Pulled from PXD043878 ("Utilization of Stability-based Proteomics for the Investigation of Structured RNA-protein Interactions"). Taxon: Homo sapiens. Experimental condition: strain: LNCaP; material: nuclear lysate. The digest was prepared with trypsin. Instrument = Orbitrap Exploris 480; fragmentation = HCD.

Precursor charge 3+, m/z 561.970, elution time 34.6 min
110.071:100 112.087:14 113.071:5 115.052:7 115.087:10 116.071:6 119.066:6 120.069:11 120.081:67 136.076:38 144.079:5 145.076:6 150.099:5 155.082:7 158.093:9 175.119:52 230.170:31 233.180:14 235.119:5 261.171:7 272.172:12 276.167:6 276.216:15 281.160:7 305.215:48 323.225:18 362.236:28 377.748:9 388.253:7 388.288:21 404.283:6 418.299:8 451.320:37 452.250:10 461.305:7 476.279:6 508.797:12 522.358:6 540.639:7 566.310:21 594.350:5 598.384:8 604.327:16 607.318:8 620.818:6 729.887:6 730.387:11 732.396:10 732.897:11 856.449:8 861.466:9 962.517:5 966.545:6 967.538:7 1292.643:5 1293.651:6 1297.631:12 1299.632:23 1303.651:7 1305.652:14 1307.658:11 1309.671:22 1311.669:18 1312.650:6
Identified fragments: {"y1 +K[TMTpro]": 451.320, "y2 +F": 598.384, "y3++ +R": 377.748, "y5++ +FD": 508.797, "y6++ +D": 566.310, "b1 +[TMTpro]-M[Oxidation]": 452.250, "b3-CH4SO": 604.327, "precursor-CH4SO+++": 540.639, "imm R-NH3": 112.087, "imm F": 120.081, "whole tag": 305.215}
Candidates:
#1 [TMTpro]-M[Oxidation]TDFDRFK[TMTpro], probability 99%
Bond coverage: 6 of 7 | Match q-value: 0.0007 | Precursor neutral mass: 1682.888 Da | Stretches of unproven order: F4-D5